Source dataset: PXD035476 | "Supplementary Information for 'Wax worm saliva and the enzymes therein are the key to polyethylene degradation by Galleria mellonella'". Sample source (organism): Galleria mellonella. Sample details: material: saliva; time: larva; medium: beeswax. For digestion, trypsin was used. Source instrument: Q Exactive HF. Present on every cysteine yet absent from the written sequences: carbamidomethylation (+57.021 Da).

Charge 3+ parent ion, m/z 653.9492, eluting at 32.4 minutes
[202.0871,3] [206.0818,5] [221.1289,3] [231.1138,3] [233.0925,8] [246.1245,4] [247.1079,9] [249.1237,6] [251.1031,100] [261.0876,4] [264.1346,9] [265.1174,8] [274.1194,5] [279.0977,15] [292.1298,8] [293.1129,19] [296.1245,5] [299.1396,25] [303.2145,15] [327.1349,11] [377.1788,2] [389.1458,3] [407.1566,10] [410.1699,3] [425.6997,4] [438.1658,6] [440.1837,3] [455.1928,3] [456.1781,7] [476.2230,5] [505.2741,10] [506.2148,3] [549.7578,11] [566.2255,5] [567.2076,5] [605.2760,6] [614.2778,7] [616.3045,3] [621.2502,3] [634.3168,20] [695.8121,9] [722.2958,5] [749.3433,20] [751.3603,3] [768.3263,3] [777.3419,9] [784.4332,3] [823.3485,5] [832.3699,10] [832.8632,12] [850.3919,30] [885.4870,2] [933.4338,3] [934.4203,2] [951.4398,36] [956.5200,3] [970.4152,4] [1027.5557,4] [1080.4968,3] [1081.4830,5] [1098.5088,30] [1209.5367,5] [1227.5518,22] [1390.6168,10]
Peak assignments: [(303.21, "y2"), (505.27, "y4"), (634.32, "y5"), (749.34, "y6"), (850.39, "y7"), (425.70, "y7^2"), (951.44, "y8"), (476.22, "y8^2"), (1098.51, "y9"), (549.76, "y9^2"), (1227.55, "y10"), (614.28, "y10^2"), (1390.62, "y11"), (695.81, "y11^2"), (777.34, "y12^2"), (279.10, "b2"), (407.16, "b3"), (616.30, "y5-H2O"), (933.43, "y8-H2O"), (934.42, "y8-NH3"), (1080.50, "y9-H2O"), (1081.48, "y9-NH3"), (1209.54, "y10-H2O"), (605.28, "y10-H2O^2"), (832.86, "y13-NH3^2"), (261.09, "b2-H2O"), (389.15, "b3-H2O"), (251.10, "a2"), (221.13, "FT-CO internal"), (231.11, "FT-H2O internal"), (249.12, "FT internal"), (264.13, "YQ-CO internal"), (265.12, "YE-CO internal"), (292.13, "YQ internal"), (293.11, "YE internal"), (299.14, "YY-CO internal"), (327.13, "YY internal"), (438.17, "YYE-H2O internal"), (440.18, "YEF internal"), (455.19, "YQY internal"), (456.18, "YYE internal")]
Candidate peptides:
  DYQYYEFTTDESDRK (99%)
Theoretical neutral mass: 1958.8170 Da
Mass error: +4.5 ppm
Intensity explained: 84%
Backbone bonds with an ion: 11 of 14
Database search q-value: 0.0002
Taxon: Galleria mellonella
Order not shown by the fragments: D1-Y2, S12-D13, R14-K15